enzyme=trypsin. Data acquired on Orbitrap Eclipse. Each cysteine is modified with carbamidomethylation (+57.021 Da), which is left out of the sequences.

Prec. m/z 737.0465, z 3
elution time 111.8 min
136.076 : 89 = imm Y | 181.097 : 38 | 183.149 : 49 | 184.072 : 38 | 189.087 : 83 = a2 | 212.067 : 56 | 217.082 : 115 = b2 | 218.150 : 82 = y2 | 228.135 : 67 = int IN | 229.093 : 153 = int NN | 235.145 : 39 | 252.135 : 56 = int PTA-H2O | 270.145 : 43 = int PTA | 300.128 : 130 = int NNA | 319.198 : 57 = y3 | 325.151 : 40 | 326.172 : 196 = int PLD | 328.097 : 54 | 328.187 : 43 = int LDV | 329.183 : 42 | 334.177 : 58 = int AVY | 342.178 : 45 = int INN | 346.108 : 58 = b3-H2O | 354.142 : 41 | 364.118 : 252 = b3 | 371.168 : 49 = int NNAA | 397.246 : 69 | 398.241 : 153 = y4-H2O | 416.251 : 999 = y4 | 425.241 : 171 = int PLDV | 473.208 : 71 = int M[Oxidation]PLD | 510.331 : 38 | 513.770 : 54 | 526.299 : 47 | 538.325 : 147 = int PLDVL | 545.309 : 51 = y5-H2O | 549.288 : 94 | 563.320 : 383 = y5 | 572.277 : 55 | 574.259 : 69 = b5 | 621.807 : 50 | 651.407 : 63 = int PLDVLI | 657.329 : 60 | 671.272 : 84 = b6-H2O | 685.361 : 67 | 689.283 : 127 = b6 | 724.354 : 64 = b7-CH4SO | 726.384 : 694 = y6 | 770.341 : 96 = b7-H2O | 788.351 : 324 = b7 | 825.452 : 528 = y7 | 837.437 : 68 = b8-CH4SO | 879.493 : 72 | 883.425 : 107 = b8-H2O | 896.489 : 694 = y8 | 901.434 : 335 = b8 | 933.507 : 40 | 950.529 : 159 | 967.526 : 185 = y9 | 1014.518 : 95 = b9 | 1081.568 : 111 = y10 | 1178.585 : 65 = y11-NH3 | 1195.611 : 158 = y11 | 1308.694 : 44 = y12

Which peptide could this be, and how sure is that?
* SEM[Oxidation]PLDVLINNAAVYFPTAK (99%)

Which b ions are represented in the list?
b2, b3, b5, b6, b7, b8 and b9.

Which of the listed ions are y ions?
y2, y3, y4, y5, y6, y7, y8, y9, y10, y11 and y12.